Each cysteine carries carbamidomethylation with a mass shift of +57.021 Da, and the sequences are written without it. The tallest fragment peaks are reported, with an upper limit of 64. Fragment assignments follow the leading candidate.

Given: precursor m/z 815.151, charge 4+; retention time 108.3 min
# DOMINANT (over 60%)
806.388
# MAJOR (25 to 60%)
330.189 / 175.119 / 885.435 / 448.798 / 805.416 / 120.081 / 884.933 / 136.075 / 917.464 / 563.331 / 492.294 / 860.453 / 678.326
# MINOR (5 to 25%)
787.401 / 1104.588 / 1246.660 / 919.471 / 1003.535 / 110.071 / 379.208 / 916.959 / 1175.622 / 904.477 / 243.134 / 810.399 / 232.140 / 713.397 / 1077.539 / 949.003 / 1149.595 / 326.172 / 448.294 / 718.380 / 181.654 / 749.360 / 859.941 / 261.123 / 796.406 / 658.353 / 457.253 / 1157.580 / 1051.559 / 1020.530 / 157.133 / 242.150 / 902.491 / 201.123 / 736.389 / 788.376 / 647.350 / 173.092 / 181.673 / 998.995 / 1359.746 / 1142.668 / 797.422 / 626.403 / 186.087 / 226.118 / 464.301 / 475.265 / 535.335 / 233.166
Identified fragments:
  175.119 y1
  232.140 y2
  678.326 y6
  749.360 y7
  806.388 y8
  919.471 y9
  1020.530 y10
  1077.539 y11
  242.150 b3
  379.208 b4
  492.294 b5
  563.331 b6
  1149.595 b12
  810.399 b16^2
  859.941 b17^2
  916.959 b18^2
  788.376 y8-H2O
  884.933 y17-NH3^2
  464.301 a5
  535.335 a6
  186.087 NA internal
  201.123 TV internal
  226.118 APG internal
  110.071 immonium H
  120.081 immonium F
  136.075 immonium Y
  885.435 y17-NH3^2 13C
  917.464 b18^2 13C
Proposed sequence: LGAHLAPGTTVMHEGFVNYNAGTLGASMVEGR
Confidence: very high, 99%
Modified residues: none
Elemental formula: C141H221N41O44S2
Calculated mass: 3256.5758 Da
Matched intensity: 52%
Backbone bonds with an ion: 16 of 31
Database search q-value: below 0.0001
Protein: 2,3,4,5-tetrahydropyridine-2,6-dicarboxylate N-succinyltransferase (dapD, P9WP21)
Observed mass: 3256.575 Da
Residues whose order the peaks leave open: L1-A3, P7-M12, H13-F16, Y19-A21, S27-E30

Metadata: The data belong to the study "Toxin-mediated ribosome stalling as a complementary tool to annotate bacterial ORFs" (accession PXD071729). Derived from Mycobacterium tuberculosis H37Rv. Proteins were proteolysed with trypsin. The instrument used was Orbitrap Eclipse.